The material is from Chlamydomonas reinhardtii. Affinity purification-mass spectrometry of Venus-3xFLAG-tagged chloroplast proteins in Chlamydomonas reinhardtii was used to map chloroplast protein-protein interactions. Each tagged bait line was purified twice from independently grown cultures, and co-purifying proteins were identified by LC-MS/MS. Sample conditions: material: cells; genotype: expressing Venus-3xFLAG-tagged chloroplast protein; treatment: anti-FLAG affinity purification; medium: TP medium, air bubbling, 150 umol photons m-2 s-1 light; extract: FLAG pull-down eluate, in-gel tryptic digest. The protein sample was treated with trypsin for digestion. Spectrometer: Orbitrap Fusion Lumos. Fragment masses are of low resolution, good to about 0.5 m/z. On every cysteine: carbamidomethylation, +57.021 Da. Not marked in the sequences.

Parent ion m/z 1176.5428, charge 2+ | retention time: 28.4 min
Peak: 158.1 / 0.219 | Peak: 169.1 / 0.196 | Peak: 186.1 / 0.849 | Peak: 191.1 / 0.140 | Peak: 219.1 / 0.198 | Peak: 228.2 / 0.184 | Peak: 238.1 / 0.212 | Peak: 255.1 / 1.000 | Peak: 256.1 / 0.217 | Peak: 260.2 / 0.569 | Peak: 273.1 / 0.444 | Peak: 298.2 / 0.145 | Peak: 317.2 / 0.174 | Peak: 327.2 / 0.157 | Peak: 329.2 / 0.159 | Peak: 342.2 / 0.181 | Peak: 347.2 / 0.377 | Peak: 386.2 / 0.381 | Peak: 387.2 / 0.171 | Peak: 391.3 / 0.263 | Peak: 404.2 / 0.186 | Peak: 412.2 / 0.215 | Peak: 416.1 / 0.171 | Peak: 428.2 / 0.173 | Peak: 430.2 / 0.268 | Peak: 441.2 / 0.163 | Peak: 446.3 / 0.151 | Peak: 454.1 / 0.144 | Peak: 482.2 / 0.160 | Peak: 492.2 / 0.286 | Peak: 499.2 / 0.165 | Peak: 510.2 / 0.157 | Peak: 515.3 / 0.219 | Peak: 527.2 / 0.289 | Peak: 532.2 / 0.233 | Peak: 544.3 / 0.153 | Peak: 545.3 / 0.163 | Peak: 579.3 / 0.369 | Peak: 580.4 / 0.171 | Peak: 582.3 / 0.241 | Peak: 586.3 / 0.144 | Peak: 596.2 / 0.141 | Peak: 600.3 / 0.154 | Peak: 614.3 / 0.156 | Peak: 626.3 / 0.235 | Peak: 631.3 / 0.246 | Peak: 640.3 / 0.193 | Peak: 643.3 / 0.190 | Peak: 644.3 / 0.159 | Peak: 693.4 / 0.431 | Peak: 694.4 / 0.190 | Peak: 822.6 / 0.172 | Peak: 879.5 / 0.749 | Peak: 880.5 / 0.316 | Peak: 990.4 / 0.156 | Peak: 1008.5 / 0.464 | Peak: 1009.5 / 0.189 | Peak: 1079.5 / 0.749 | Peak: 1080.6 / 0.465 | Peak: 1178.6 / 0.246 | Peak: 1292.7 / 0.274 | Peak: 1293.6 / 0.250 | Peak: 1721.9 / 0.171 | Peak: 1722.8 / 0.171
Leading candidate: NASMQVSDNLNVAEGENSTMLK
Match probability: 0.99
Other contenders: none found
Modifications: none
Molecular formula: C94H158N28O38S2
Calculated mass: 2351.0733 Da
Error: -1.0 ppm
Share of listed intensity explained: 64%
Bond coverage: 16 of 21
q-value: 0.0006
Species: Chlamydomonas reinhardtii
Measured neutral mass: 2351.071 Da
Residues the ladder does not order: N1-A2, S7-L10, L21-K22
Identified fragments: 260.2: y2+, 391.3: y3+, 492.2: y4+, 579.3: y5+, 693.4: y6+, 822.6: y7+, 879.5: y8+, 1008.5: y9+, 1079.5: y10+, 1178.6: y11+, 1292.7: y12+, 1721.9: y16+, 186.1: b2+, 273.1: b3+, 404.2: b4+, 532.2: b5+, 631.3: b6+, 990.4: y9-H2O+, 169.1: b2-NH3+, 255.1: b3-H2O+, 386.2: b4-H2O+, 515.3: b5-NH3+, 614.3: b6-NH3+, 158.1: a2+, 580.4: y5+ isotope, 694.4: y6+ isotope, 880.5: y8+ isotope, 1009.5: y9+ isotope, 1080.6: y10+ isotope, 1293.6: y12+ isotope, 1722.8: y16+ isotope